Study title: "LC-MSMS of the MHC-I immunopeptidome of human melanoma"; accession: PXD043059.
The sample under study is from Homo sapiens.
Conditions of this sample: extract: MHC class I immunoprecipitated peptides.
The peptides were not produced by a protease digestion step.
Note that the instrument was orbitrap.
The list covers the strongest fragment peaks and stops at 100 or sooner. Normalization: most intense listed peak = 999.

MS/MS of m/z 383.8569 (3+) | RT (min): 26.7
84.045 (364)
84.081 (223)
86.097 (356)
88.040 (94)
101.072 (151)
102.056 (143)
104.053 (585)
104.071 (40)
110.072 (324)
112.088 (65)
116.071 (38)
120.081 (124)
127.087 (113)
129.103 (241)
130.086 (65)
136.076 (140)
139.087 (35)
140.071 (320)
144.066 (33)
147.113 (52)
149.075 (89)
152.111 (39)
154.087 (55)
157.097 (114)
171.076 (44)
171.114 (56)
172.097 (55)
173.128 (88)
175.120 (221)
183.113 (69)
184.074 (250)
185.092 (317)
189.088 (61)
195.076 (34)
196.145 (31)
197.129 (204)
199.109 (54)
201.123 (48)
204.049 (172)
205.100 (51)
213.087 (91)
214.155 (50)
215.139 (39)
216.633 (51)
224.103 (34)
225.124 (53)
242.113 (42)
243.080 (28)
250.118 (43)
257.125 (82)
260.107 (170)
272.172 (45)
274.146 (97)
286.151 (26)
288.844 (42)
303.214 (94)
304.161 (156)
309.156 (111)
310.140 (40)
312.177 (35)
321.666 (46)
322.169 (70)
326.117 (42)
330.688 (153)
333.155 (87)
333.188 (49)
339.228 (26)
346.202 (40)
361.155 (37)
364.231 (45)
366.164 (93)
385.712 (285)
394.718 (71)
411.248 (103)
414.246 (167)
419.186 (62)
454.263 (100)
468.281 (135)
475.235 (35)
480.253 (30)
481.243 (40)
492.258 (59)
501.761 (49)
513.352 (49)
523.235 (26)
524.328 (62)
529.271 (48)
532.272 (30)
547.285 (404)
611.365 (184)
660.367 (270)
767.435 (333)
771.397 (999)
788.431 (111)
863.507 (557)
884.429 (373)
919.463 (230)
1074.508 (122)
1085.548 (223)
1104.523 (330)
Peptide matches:
* ETMQIDERK | 99%
Mods: none
Molecular formula: C46H80N14O18S
Calculated monoisotopic mass: 1148.5496 Da
Mass error: -0.6 ppm
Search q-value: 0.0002
Protein's organism: Homo sapiens
Measured neutral mass: 1148.549 Da
Ion assignments:
imm. E-H2O	84.045
imm. K-NH3	84.081
imm. L/I	86.097
imm. D	88.040
imm. Q	101.072
a1	102.056
imm. M	104.053
imm. R-NH3	112.088
y1-H2O	129.103
y1-NH3	130.086
y1	147.113
y2++	152.111
b2-H2O	213.087
y3++	216.633
y4++	274.146
y2	303.214
y5++	330.688
int. TMQ	361.155
y6-H2O++	385.712
y6++	394.718
y3-H2O	414.246
y8-H2O++	501.761
y4-H2O	529.271
y4	547.285
y5	660.367
y6-NH3	771.397
y6	788.431
y7	919.463